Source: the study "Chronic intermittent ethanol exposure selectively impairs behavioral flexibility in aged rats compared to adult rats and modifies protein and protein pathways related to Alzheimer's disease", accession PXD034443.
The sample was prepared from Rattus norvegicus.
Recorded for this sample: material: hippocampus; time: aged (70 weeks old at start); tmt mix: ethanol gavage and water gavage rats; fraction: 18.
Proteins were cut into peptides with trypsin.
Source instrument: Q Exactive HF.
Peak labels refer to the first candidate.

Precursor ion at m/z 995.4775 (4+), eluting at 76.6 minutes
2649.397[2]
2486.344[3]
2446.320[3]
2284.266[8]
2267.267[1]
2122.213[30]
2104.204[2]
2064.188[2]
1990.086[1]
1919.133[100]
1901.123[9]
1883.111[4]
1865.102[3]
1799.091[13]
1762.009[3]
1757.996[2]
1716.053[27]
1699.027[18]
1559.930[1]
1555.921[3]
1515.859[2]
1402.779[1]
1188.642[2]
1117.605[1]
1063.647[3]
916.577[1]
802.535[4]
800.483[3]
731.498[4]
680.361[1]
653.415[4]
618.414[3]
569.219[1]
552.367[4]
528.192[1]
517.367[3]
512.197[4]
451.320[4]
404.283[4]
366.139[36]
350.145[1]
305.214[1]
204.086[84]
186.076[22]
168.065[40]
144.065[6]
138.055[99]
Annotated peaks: y1 at 451.320, y2 at 552.367, y3 at 653.415, y4 at 800.483, b1 at 404.283, b2 at 517.367, b3 at 618.414, b4 at 731.498, b5 at 802.535, b6 at 916.577, b7 at 1063.647, HexNAc fragment at 138.055, HexNAc fragment at 144.065, HexNAc-2H2O at 168.065, HexNAc-H2O at 186.076, HexNAc at 204.086, HexHexNAc at 366.139, HexHexNAcFuc at 512.197, Hex2HexNAc at 528.192, Y0 at 1716.053, Y1 at 1919.133, Y2 at 2122.213, Y3 at 2284.266, Y4 at 2446.320, intact tag at 305.214
Best hit: [TMTpro]-VLTLANFTTK[TMTpro] plus an N-glycan near 2263 Da; its composition is open - 90%